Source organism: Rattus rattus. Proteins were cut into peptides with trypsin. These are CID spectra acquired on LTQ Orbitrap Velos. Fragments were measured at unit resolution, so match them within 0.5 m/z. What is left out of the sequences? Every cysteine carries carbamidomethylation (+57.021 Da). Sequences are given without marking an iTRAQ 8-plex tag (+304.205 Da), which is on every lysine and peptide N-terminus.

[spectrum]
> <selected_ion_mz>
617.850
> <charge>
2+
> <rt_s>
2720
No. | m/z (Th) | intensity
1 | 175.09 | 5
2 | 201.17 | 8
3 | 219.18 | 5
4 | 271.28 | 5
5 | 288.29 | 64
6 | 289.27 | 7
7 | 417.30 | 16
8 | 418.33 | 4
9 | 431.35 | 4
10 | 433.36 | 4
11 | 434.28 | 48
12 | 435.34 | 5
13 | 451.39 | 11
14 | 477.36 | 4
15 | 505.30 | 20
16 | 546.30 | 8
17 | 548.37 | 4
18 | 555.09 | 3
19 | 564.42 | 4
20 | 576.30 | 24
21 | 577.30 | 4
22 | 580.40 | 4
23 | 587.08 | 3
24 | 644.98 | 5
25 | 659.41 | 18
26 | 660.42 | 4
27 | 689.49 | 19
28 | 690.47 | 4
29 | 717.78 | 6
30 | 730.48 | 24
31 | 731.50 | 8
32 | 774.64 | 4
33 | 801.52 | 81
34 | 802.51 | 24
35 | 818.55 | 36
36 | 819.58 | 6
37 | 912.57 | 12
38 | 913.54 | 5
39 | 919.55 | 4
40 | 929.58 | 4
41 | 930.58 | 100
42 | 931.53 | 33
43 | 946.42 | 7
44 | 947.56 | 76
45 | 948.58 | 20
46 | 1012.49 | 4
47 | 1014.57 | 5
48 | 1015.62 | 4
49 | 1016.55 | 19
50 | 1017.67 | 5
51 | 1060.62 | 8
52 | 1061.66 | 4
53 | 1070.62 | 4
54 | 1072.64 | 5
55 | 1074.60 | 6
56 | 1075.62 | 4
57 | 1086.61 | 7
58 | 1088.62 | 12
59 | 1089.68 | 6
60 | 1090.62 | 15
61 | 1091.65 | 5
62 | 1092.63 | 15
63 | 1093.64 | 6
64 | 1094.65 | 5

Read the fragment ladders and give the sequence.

The neutral mass of the precursor (m/z 617.850, 2+) is 1233.685 Da.

The y ions, taken from the C-terminus, build up from water plus a proton (19.018):
y1 175.09: +156.07 = R
y2 288.29: +113.20 = L/I
y3 417.30: +129.01 = E
y4 546.30: +129.00 = E
y5 659.41: +113.11 = L/I
y6 730.48: +71.07 = A
y7 801.52: +71.04 = A
What is left from the last y ion to MH+: 433.17 = E with the terminal +304.21

b ladder from the N-terminus, baseline proton = 1.007:
b1 434.28: +433.27 = E with the terminal +304.21
b2 505.30: +71.02 = A
b3 576.30: +71.00 = A
b4 689.49: +113.19 = L/I
b5 818.55: +129.06 = E
b6 947.56: +129.01 = E
b7 1060.62: +113.06 = L/I
End of the b ladder to MH+ - H2O: 156.06 = R

Sequence matched: EAALEELR (theoretical mass 1233.687 Da). The ladders do not distinguish L from I.

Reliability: very strong
Peak identities:
m/z 801.52: y(7)
m/z 947.56: b(6)
m/z 288.29: y(2)
m/z 434.28: b(1)
m/z 818.55: b(5)
m/z 730.48: y(6)
m/z 576.30: b(3)
m/z 802.51: y(7) M+1
m/z 948.58: b(6) M+1
m/z 505.30: b(2)
m/z 689.49: b(4)
m/z 659.41: y(5)
m/z 417.30: y(3)
m/z 1060.62: b(7)
m/z 731.50: y(6) M+1
m/z 546.30: y(4)
m/z 819.58: b(5) M+1
m/z 271.28: y(2)-NH3
m/z 175.09: y(1)
m/z 435.34: b(1) M+1
m/z 690.47: b(4) M+1
m/z 418.33: y(3) M+1
m/z 577.30: b(3) M+1
m/z 919.55: a(6)
m/z 660.42: y(5) M+1
m/z 548.37: a(3)
m/z 477.36: a(2)
m/z 929.58: b(6)-H2O
m/z 1061.66: b(7) M+1